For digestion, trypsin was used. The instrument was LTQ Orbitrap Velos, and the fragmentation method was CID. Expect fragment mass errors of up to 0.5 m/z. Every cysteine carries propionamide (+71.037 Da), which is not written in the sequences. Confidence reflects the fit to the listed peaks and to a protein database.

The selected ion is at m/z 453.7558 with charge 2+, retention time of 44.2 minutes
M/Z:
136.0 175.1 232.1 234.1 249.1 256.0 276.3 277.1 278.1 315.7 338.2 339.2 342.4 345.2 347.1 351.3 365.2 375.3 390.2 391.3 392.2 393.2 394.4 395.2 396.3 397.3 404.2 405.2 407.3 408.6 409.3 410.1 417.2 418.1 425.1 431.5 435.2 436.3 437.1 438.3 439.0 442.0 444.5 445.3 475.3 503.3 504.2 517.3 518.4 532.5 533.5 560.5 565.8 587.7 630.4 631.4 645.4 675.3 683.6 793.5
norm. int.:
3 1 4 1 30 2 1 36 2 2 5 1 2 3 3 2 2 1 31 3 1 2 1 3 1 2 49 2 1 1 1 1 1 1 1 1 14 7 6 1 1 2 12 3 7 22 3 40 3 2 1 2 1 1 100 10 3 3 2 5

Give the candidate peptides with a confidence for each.
IYLLGDGR
Assignment confidence: 99%

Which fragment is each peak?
{"136.0": "immonium Y", "232.1": "y(2)", "249.1": "a(2)", "277.1": "b(2)", "315.7": "y(6) 2+", "347.1": "y(3)", "390.2": "b(3)", "391.3": "b(3) isotope", "397.3": "y(7) 2+", "404.2": "y(4)", "405.2": "y(4) isotope", "444.5": "p-H2O 2+", "475.3": "a(4)", "503.3": "b(4)", "504.2": "b(4) isotope", "517.3": "y(5)", "518.4": "y(5) isotope", "630.4": "y(6)", "631.4": "y(6) isotope", "675.3": "b(6)", "793.5": "y(7)"}

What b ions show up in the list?
b2, b3, b4 and b6.

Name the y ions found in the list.
y2, y3, y4, y5, y6 and y7.

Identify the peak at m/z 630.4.
Peak m/z 630.4 -> y(6): the last 6 residues (LLGDGR), charge 1+.